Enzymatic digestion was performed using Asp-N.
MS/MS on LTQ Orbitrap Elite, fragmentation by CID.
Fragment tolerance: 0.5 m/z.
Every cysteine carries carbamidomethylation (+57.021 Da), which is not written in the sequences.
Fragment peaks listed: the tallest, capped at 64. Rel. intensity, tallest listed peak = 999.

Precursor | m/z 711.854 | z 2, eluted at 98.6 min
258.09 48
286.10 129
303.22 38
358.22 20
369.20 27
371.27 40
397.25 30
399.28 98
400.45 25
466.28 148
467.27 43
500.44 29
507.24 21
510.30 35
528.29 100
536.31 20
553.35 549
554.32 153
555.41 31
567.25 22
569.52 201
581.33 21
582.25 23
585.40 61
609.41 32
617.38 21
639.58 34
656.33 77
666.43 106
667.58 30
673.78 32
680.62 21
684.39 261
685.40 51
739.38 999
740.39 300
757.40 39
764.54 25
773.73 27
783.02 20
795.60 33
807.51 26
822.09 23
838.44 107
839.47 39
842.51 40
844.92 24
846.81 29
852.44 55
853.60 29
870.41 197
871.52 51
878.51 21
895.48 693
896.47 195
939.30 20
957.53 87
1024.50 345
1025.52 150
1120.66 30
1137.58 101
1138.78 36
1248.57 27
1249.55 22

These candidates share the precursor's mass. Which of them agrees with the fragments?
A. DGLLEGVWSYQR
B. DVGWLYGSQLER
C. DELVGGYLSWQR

Best fit: A

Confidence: 99%
Matched peaks:
739.38  y5
895.48  y7
553.35  y4
1024.50  y8
740.39  y5 M+1
684.39  b7
569.52  y9^2+
870.41  b8
896.47  y7 M+1
554.32  y4 M+1
1025.52  y8 M+1
466.28  y3
286.10  b3
838.44  y6
666.43  b7-H2O
1137.58  y9
528.29  b5
399.28  b4
957.53  b9
585.40  b6
852.44  b8-H2O
871.52  b8 M+1
685.40  b7 M+1
258.09  a3
467.27  y3 M+1
371.27  a4
842.51  a8
839.47  y6 M+1
303.22  y2
1138.78  y9 M+1
510.30  b5-H2O
667.58  b7-H2O M+1
853.60  b8-H2O M+1
1248.57  b11
400.45  b4 M+1
1249.55  b11 M+1
567.25  b6-H2O
878.51  y7-NH3
536.31  y4-NH3